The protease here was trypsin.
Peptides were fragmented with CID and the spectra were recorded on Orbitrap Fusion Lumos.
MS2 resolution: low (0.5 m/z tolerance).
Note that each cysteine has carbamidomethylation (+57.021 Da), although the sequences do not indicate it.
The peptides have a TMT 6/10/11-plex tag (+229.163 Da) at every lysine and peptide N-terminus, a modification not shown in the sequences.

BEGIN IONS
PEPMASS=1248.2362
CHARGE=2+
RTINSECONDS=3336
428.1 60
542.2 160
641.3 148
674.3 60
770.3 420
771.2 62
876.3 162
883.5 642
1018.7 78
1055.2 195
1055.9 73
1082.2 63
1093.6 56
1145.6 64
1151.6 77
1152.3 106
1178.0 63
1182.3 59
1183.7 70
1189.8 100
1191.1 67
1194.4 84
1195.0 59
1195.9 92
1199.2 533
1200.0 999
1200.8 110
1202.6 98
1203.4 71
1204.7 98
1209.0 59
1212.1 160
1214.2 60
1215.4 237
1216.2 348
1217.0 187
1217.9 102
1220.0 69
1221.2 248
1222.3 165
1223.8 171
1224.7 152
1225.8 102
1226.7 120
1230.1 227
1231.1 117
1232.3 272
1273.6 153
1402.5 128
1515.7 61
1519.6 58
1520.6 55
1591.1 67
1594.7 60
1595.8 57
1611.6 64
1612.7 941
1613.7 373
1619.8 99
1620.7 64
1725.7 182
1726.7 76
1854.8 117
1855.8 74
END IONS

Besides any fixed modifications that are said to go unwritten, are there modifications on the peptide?
Yes, it is modified: oxidation on W14.

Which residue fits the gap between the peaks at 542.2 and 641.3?
The gap amounts to 99.1; the matching residue is valine (V) at residue mass 99.1.

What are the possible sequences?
{"VVNVELPIEANLVW(+15.99)QLGK": 0.90}

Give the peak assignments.
674.3 is y4, 876.3 is y5, 1202.6 is y8, 1273.6 is y9, 1402.5 is y10, 1515.7 is y11, 1612.7 is y12, 1725.7 is y13, 1854.8 is y14, 428.1 is b2, 542.2 is b3, 641.3 is b4, 770.3 is b5, 883.5 is b6, 1093.6 is b8, 1619.8 is b13, 1594.7 is y12-H2O, 771.2 is b5 iso1, 1203.4 is y8 iso1, 1613.7 is y12 iso1, 1620.7 is b13 iso1, 1726.7 is y13 iso1, 1855.8 is y14 iso1

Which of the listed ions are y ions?
y4, y5, y8, y9, y10, y11, y12, y13 and y14.

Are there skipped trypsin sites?
The peptide contains none.

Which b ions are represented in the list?
b2, b3, b4, b5, b6, b8 and b13.

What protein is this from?
Heat shock protein 105 kDa (HSPH1, Q92598), residues 591 to 608.